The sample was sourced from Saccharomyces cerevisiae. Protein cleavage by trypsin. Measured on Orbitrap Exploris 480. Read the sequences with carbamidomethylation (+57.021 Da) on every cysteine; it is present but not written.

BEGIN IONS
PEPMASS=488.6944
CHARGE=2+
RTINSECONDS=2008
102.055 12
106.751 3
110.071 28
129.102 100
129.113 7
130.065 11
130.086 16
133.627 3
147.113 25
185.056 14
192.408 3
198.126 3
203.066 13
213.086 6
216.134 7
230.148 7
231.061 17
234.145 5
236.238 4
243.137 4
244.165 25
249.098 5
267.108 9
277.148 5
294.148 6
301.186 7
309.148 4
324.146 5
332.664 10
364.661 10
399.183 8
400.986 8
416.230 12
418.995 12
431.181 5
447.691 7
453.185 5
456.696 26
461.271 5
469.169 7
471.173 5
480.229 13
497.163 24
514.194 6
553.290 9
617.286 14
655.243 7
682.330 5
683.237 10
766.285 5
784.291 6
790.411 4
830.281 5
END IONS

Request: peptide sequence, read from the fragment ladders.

The neutral mass calculated from the precursor m/z 488.6944 and charge 2+ is 975.374 Da.

With water plus a proton (19.018) as the starting point, the y ladder from the C-terminus reads:
y1 147.113: +128.095 = K
y2 294.148: +147.035 = M(+15.99)
y3 480.229: +186.081 = W
y4 617.286: +137.057 = H
Beyond the last y ion, up to the whole peptide (MH+): 359.10 = a stretch of undetermined residues

b series, read from the N-terminus, starting from a proton (1.007):
b2 231.061: +230.054 = a gap consistent with D + D
b4 497.163: +266.102 = perhaps E + H (order unknown)
b5 683.237: +186.074 = W
b6 830.281: +147.044 = M(+15.99)
From the end of the b ladder to the whole peptide (MH+, less water): 128.09 = K

The complement of y 617.286 lies 129.04 from b 231.061: E

These singly charged ions give only part of the sequence: <gap 230.054>EHWM[Oxidation]K.

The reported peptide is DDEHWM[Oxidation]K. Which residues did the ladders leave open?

230.054 Da is DD, whose residues add up to 230.054.
Peptide mass: 975.376 Da (calculated).

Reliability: very high, 99%
Interpreted peaks: immonium E at 102.06; immonium H at 110.07; y1-18 at 129.10; y1-17 at 130.09; y1 at 147.11; a2 at 203.07; y2-64 at 230.15; b2 at 231.06; y4-64(2+) at 277.15; y2 at 294.15; y4(2+) at 309.15; y5-18(2+) at 364.66; y6-64(2+) at 399.18; y3-64 at 416.23; y6(2+) at 431.18; internal EHW at 453.19; prec-64(2+) at 456.70; a4 at 469.17; y3 at 480.23; b4 at 497.16; y4-64 at 553.29; y4 at 617.29; a5 at 655.24; y5-64 at 682.33; b5 at 683.24; b6 at 830.28